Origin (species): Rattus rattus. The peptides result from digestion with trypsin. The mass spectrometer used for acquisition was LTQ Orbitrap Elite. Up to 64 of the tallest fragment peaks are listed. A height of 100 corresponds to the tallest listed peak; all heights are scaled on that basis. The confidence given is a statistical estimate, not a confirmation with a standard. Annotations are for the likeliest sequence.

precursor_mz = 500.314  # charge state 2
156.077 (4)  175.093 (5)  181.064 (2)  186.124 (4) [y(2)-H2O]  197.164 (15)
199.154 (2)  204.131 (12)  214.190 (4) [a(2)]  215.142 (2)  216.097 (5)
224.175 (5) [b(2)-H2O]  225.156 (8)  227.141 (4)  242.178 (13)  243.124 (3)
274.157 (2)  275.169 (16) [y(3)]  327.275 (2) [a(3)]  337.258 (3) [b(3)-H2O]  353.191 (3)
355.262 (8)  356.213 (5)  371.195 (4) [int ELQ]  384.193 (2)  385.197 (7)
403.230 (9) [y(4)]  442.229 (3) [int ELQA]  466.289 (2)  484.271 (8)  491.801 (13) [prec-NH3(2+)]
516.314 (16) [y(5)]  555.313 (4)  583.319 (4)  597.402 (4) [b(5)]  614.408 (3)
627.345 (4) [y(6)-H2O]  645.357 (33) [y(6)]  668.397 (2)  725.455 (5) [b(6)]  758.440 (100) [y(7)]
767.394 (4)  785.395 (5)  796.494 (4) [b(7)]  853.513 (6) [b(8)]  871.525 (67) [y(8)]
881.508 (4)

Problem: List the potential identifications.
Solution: KLLELQAGK
How sure: confident, 99%

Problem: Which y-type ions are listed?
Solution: y3, y4, y5, y6, y7 and y8.

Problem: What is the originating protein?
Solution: Glucosidase 2 subunit beta (Prkcsh, F7EM53, Rattus norvegicus), residues 157 to 165.